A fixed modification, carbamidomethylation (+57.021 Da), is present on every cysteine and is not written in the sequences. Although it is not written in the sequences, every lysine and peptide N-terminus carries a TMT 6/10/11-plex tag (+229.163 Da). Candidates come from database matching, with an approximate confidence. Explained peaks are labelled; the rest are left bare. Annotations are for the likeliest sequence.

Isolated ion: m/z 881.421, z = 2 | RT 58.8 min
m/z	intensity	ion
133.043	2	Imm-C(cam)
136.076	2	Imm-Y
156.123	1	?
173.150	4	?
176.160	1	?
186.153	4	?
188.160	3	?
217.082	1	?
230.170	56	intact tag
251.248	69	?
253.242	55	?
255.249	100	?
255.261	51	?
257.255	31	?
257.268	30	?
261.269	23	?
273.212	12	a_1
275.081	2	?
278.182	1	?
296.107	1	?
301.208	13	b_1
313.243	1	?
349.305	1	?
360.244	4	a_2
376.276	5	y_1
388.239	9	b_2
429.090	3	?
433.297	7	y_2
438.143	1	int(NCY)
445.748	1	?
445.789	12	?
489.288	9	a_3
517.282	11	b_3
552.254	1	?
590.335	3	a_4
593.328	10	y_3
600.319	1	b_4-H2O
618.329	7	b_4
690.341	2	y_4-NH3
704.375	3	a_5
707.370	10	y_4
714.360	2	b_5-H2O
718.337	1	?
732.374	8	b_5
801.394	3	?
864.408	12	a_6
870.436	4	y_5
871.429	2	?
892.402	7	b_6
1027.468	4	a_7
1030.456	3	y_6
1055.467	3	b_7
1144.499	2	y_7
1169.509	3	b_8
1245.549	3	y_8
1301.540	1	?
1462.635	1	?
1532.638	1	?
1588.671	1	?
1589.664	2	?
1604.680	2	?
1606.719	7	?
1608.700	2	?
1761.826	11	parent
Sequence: ASETNCYNCGK, 99%
Elemental formula: C66[13C]8H118N18[15N]2O25S2; Calculated mass: 1760.8228 Da; Bonds covered: 10 of 10; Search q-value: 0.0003; Protein: CCHC-type zinc finger, nucleic acid binding protein a (A0A3Q2GIR4); Protein's organism: Cyprinodon variegatus

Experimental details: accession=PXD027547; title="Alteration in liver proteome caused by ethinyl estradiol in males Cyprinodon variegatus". Sample source (organism): Cyprinodon variegatus. Proteins were cut into peptides with trypsin. Instrument = LTQ Orbitrap Elite.